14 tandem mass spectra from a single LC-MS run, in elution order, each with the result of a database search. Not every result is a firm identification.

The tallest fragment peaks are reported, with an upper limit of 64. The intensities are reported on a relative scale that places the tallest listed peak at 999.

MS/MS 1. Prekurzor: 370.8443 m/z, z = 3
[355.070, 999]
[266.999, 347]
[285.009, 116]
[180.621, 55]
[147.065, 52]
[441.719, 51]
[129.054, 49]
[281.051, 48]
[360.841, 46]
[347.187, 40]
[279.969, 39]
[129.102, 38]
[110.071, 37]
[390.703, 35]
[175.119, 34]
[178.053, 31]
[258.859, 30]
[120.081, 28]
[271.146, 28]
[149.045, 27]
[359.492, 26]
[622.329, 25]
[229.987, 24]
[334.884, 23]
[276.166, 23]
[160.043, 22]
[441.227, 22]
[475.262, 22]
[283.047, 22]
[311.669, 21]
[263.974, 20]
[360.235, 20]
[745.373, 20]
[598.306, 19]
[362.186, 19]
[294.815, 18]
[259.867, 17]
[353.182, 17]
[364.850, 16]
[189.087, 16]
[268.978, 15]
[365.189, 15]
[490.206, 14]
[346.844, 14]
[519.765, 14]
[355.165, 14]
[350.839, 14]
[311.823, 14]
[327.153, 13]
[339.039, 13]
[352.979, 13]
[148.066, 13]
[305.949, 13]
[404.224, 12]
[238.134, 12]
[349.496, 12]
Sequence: NDTSAFDGKR - 90%
Mods: none; Mass error: +0.8 ppm; Bond coverage: 7 of 9; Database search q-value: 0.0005; Observed mass: 1109.511 Da; Order not fixed by the main ion series: N1-D2, G8-K9
What each peak is:
immonium F 120.081
y1 175.119
y3++ 180.621
y4++ 238.134
y5++ 311.669
y6++ 347.187
y3 360.235
y7++ 390.703
y8++ 441.227
y4 475.262
y5 622.329

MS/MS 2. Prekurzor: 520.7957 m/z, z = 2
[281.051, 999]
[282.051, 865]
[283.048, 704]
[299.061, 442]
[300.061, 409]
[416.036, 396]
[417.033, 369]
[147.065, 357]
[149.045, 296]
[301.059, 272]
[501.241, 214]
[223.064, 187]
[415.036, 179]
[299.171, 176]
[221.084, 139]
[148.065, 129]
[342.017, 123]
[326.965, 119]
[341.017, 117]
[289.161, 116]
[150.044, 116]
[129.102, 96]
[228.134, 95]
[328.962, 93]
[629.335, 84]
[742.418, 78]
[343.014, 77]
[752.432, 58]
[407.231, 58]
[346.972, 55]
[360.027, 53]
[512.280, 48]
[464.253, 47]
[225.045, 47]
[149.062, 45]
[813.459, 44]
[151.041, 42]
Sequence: LNALKPDNR - 90%
Mods: none; Mass error: -0.6 ppm; Bond coverage: 6 of 8; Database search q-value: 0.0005; Observed mass: 1039.577 Da; Order not fixed by the main ion series: P6-D7, N8-R9
What each peak is:
b2 228.134
y2 289.161
b3 299.171
y7++ 407.231
y8++ 464.253
y4 501.241
precursor-NH3++ 512.280
y5 629.335
y6 742.418
b7 752.432
y7 813.459

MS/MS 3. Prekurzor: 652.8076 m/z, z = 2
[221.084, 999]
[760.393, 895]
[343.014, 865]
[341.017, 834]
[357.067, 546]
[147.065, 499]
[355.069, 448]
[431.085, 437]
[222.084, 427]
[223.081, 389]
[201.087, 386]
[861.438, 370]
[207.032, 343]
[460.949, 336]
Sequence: AENETGIDAATGR - 90%
Mods: none; Mass error: +0.2 ppm; Bond coverage: 3 of 12; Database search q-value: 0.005; Observed mass: 1303.601 Da; Order not fixed by the main ion series: A1-E2, N3-E4, G6-R13
What each peak is:
b2 201.087
y8 760.393
y9 861.438

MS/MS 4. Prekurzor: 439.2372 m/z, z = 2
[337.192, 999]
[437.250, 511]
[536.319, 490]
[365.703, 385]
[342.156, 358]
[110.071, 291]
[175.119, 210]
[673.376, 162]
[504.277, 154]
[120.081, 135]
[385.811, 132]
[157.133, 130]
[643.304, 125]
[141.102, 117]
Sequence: FGHVYVR - 98%
Mods: none; Mass error: -0.9 ppm; Bond coverage: 5 of 6; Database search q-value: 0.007; Observed mass: 876.460 Da; Order not fixed by the main ion series: Y5-V6
What each peak is:
immonium H 110.071
immonium F 120.081
y1 175.119
y5++ 337.192
b3 342.156
y6++ 365.703
y3 437.250
y4 536.319
y5 673.376

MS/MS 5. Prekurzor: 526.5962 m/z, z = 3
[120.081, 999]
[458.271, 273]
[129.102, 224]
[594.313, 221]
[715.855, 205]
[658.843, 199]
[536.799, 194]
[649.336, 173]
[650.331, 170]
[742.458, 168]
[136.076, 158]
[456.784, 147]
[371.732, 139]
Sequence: FDQDC(+57.02)GIGVKPVSR - 90%
Mods: carbamidomethylation on C5; Mass error: -0.0 ppm; Bond coverage: 6 of 13; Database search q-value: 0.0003; Observed mass: 1576.767 Da; Order not fixed by the main ion series: D2-Q3, G6-I7, G8-K10, P11-R14
What each peak is:
immonium F 120.081
y7++ 371.732
y9++ 456.784
y4 458.271
y10++ 536.799
y11++ 594.313
y12-H2O++ 649.336
y13++ 715.855
y7 742.458

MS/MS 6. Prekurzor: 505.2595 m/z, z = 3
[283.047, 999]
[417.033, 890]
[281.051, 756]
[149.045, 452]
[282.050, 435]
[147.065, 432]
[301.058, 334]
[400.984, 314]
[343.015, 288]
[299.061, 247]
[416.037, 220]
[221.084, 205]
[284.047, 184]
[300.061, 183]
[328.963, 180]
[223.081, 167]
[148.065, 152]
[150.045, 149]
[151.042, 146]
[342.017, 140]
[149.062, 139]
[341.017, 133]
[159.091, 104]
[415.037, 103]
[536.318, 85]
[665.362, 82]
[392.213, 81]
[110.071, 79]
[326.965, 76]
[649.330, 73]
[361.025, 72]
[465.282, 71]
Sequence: HTLIAEEAAWSTGK - 90%
Mods: none; Mass error: -0.4 ppm; Bond coverage: 5 of 13; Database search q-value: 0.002; Observed mass: 1512.757 Da; Order not fixed by the main ion series: H1-I4, E7-A8, A9-W10, S11-K14
What each peak is:
immonium H 110.071
immonium W 159.091
y4 392.213
b4 465.282
b5 536.318
y6 649.330
b6 665.362

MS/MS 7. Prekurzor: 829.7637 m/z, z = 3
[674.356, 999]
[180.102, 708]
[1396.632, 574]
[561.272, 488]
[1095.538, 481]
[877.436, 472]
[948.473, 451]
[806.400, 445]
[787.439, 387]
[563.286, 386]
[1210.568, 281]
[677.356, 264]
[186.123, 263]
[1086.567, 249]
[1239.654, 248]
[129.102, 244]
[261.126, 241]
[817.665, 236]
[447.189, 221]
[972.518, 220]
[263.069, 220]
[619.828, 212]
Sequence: GKLFVEHGQEIYNGQIIGQNSR - 90%
Mods: none; Mass error: +1.1 ppm; Bond coverage: 8 of 21; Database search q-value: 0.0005; Observed mass: 2486.269 Da; Order not fixed by the main ion series: G1-K2, L3-E10, G14-Q15, G18-R22
What each peak is:
b2 186.123
y5 561.272
b10++ 563.286
b11++ 619.828
y6 674.356
y7 787.439
y9 972.518
y10 1086.567

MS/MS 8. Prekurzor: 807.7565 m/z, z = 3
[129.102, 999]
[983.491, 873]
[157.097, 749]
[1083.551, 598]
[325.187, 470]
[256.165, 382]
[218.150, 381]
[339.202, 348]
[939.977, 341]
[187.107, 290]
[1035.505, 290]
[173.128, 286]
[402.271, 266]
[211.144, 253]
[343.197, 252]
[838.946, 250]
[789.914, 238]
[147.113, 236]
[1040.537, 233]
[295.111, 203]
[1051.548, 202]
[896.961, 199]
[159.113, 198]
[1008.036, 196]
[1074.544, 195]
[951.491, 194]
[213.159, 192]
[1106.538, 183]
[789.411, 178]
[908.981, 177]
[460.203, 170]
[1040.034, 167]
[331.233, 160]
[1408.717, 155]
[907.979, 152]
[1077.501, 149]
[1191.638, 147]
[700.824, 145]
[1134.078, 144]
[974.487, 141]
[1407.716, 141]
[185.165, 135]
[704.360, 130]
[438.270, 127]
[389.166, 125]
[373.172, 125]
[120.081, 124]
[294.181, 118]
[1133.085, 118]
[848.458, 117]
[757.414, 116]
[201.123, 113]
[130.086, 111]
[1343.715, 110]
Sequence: GVVSLSSDVAVTDSQKEM(+15.99)AVAIAK - 99%
Mods: oxidation on M18; Mass error: +0.3 ppm; Bond coverage: 14 of 23; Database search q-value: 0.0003; Observed mass: 2420.248 Da; Order not fixed by the main ion series: G1-V2, S7-D8, A10-V11, T12-D13, S14-K16, E17-V20
What each peak is:
a2 129.102
y1-NH3 130.086
y1 147.113
b2 157.097
int(VS-CO) 159.113
int(VS) 187.107
y2-NH3 201.123
y2 218.150
b3 256.165
b4-H2O 325.187
y3 331.233
b4 343.197
int(SDVA) 373.172
int(SSDV) 389.166
y4 402.271
b5-H2O 438.270
y13++ 704.360
y15-CH4SO++ 757.414
y15++ 789.411
y15++ isotope 789.914
y16++ 838.946
y8 848.458
y18-CH4SO++ 907.979
y18++ 939.977
y19-CH4SO++ 951.491
y19-H2O++ 974.487
y19++ 983.491
y20-CH4SO++ 1008.036
y20++ 1040.034
y20++ isotope 1040.537
y21-CH4SO++ 1051.548
y21-H2O++ 1074.544
y21++ 1083.551
y22++ 1133.085
y11 1191.638
y13-CH4SO 1343.715
y13 1407.716
y13 isotope 1408.717

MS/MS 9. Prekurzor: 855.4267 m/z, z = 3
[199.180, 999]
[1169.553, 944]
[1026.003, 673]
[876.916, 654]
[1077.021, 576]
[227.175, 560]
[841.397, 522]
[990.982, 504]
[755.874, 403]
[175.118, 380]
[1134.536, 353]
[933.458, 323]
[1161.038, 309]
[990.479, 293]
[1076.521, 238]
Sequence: LLADTANLAGDQADELREQIHDR - 45%; else LLADTANLAGDQADELREQLHDR - 45%
These differ only by I and L, which have the same mass.
Observed mass: 2563.258 Da
What each peak is for the leading candidate:
y1 175.118
a2 199.180
b2 227.175
y14++ 841.397
y15++ 876.916
y16++ 933.458
y17++ 990.479
y17++ isotope 990.982
y18++ 1026.003
y19++ 1076.521
y19++ isotope 1077.021
y21-NH3++ 1161.038
y21++ 1169.553

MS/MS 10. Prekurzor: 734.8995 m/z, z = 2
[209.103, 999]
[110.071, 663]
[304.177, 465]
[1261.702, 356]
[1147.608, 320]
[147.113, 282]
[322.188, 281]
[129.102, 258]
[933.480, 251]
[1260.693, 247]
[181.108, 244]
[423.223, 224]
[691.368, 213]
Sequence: HAIGQLAQNLFEK - 90%
Mods: none; Mass error: +0.7 ppm; Bond coverage: 5 of 12; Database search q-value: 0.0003; Observed mass: 1467.784 Da; Order not fixed by the main ion series: H1-A2, G4-N9, F11-E12
What each peak is:
immonium H 110.071
y1-H2O 129.102
y1 147.113
a2 181.108
b2 209.103
b3-H2O 304.177
b3 322.188
y3 423.223
b9 933.480
y10 1147.608
y11 1260.693
y11 isotope 1261.702

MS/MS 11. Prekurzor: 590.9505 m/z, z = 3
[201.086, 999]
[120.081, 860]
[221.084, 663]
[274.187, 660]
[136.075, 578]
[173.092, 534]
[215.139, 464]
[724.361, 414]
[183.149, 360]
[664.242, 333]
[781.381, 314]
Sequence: AEVPLGEM(+15.99)FGYATDVR - 90%
Mods: oxidation on M8; Mass error: +0.1 ppm; Bond coverage: 4 of 15; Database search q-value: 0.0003; Observed mass: 1769.830 Da; Order not fixed by the main ion series: A1-E2, V3-F9, Y11-D14, V15-R16
What each peak is:
immonium F 120.081
immonium Y 136.075
a2 173.092
b2 201.086
y2 274.187
y6 724.361
y7 781.381

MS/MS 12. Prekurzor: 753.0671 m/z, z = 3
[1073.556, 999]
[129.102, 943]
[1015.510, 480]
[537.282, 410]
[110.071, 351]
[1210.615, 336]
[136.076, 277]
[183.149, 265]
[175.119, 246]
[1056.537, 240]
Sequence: KVSDLYDLIHPNASDTLTVR - 60%; else something unlisted - 40%
Observed mass: 2256.179 Da
What each peak is:
immonium H 110.071
immonium Y 136.076
y1 175.119
y10++ 537.282
y18++ 1015.510
y10-NH3 1056.537
y10 1073.556
y11 1210.615

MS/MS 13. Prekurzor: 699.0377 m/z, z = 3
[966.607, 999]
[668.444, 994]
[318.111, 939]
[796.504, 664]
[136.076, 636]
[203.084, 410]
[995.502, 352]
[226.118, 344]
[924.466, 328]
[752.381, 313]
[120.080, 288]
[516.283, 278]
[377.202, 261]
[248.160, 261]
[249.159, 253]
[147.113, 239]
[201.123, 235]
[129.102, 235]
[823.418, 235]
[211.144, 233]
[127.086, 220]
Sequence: IPQELKDLYATAFEVETK - 90%
Mods: none; Mass error: +1.3 ppm; Bond coverage: 8 of 17; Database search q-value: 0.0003; Observed mass: 2094.091 Da; Order not fixed by the main ion series: I1-P2, Q3-Y9, F13-V15
What each peak is:
immonium F 120.080
y1-H2O 129.102
immonium Y 136.076
y1 147.113
b2 211.144
y2 248.160
y3 377.202
y6 752.381
y7 823.418
y8 924.466
y9 995.502

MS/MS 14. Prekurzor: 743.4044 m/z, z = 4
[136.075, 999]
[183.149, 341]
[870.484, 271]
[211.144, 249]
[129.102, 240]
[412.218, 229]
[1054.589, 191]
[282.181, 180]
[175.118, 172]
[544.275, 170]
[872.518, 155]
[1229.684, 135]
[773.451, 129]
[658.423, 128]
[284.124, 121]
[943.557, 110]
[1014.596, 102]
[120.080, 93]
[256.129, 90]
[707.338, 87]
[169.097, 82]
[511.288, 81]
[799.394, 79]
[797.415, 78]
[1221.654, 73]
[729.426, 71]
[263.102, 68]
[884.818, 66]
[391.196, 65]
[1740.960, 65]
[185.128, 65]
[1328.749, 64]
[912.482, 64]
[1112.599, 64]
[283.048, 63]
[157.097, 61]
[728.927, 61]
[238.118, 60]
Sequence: GVYPIAFDPASLPADKVSQAAVDELLKR - 90%
Mods: none; Mass error: +0.8 ppm; Bond coverage: 12 of 27; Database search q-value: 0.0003; Observed mass: 2969.588 Da; Order not fixed by the main ion series: G1-V2, Y3-D8, P9-L12, P13-D15, S18-Q19, E24-K27
What each peak is:
immonium F 120.080
a2 129.102
immonium Y 136.075
b2 157.097
int(PA) 169.097
y1 175.118
int(PI-CO) 183.149
int(IA) 185.128
int(PI) 211.144
int(PAS-H2O) 238.118
int(PAS) 256.129
int(FD) 263.102
int(PIA) 282.181
int(DPA) 284.124
int(PADK) 412.218
int(PADKV) 511.288
int(PIAFD) 544.275
y5 658.423
y13++ 728.927
y13++ isotope 729.426
y6 773.451
y16++ 870.484
y7 872.518
y8 943.557
y9 1014.596
y20++ 1054.589
y11 1229.684
y12 1328.749

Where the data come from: The sample: material: biological traces on historical clothing; extract: SDS-PAGE single band, trypsin digest. The digest was prepared with trypsin. The experiment used Orbitrap Astral as its mass spectrometer.